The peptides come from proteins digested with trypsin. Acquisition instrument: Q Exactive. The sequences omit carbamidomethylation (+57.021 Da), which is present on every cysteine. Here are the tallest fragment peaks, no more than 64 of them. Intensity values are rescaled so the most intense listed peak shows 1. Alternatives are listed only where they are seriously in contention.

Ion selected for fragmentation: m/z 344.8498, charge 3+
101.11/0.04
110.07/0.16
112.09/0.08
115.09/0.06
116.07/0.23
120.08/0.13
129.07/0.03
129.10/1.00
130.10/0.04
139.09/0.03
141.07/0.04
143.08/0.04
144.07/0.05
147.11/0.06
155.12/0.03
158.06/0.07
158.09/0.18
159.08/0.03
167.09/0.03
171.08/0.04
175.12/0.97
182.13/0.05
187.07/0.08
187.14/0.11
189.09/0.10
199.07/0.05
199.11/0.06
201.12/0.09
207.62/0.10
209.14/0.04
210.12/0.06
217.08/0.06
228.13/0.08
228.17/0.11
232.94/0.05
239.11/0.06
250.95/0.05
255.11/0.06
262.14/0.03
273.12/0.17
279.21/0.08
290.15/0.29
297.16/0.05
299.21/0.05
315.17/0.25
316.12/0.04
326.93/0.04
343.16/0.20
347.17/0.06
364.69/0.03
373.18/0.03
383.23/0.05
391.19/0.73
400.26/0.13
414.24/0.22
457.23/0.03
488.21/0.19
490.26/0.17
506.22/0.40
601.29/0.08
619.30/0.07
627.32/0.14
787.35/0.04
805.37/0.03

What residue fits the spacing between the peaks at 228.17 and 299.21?
The observed gap, 71.04, agrees with the residue mass of alanine (A), 71.04.

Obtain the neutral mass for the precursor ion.
1031.528 Da, i.e. (m/z − 1.00728) × 3.

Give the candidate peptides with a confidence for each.
VKADIDTDR, 0.99

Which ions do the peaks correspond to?
Imm-K at 101.11, Imm-R-NH3 at 112.09, y1-NH3 at 158.09, internal AD-CO at 159.08, y1 at 175.12, internal AD at 187.07, internal DT-CO at 189.09, internal DT-H2O at 199.07, b4-NH3(2+) at 199.11, b4(2+) at 207.62, internal DT at 217.08, b2 at 228.17, y2-NH3 at 273.12, y2 at 290.15, b3 at 299.21, internal KAD at 315.17, y3-H2O at 373.18, y3 at 391.19, b4 at 414.24, y4-H2O at 488.21, y4 at 506.22, y5-H2O at 601.29, y5 at 619.30, y7-H2O at 787.35, y7 at 805.37

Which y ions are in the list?
y1, y2, y3, y4, y5 and y7.

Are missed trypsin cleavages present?
n = 1; after K2.

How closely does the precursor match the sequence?
Computed m/z 344.8489, giving +2.7 ppm error.